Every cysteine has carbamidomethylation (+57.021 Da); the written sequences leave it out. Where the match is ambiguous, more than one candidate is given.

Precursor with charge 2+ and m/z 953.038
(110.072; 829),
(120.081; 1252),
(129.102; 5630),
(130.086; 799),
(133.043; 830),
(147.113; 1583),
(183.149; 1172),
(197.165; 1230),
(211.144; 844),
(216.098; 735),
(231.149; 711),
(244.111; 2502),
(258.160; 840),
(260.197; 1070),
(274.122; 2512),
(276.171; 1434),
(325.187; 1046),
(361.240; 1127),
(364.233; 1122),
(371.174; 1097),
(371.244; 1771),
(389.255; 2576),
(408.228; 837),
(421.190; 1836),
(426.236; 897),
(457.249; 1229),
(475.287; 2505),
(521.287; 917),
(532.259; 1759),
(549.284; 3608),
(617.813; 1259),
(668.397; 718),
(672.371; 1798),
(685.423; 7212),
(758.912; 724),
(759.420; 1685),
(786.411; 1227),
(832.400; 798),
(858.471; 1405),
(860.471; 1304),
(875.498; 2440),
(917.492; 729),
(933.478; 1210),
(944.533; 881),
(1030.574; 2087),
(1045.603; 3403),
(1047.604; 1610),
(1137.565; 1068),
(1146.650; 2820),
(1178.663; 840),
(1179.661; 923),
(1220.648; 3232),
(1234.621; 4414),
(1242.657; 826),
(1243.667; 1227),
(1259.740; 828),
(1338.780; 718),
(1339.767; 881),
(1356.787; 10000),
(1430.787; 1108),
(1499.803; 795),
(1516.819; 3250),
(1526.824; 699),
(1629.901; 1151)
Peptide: KFICPLTGLW(kyn)PINTLK, 90%
Modifications: oxidation to kynurenine on W10; Formula: C90H145N21O22S; Calculated mass: 1904.0594 Da; Intensity explained: 78%; Backbone bonds with an ion: 13 of 15; Order not shown by the fragments: K1-F2, P11-I12
Marked peaks: 1356.79: y12, 685.42: y6, 129.10: y1-H2O, 549.28: b4, 1045.60: y9, 1516.82: y13, 1220.65: b10, 1146.65: y10, 389.26: b3, 274.12: internal-IC, 475.29: y4, 875.50: y7, 1030.57: b9, 421.19: internal-FIC, 672.37: internal-PLTGLW(kyn), 371.24: b3-H2O, 532.26: b4-NH3, 759.42: b6, 147.11: y1, 276.17: b2, 858.47: y7-NH3, 860.47: b7, 120.08: Imm-F, 183.15: internal-PL-CO, 1629.90: y14, 361.24: y3, 1430.79: b12, 371.17: internal-ICP, 260.20: y2, 325.19: internal-PIN, 521.29: a4, 426.24: internal-PINT, 1339.77: y12-NH3, 211.14: internal-PL, 258.16: b2-H2O, 133.04: Imm-C(cam), 1259.74: y11, 130.09: y1-NH3, 1499.80: y13-NH3, 216.10: internal-NT, 917.49: b8, 758.91: y13 2+, 1338.78: y12-H2O, 668.40: y6-NH3, 1526.82: b13-H2O

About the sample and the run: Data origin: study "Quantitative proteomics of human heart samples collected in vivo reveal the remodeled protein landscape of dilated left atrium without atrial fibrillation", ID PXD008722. Species: Homo sapiens. The proteins had been digested by trypsin. How were the spectra acquired? On Q Exactive, using HCD.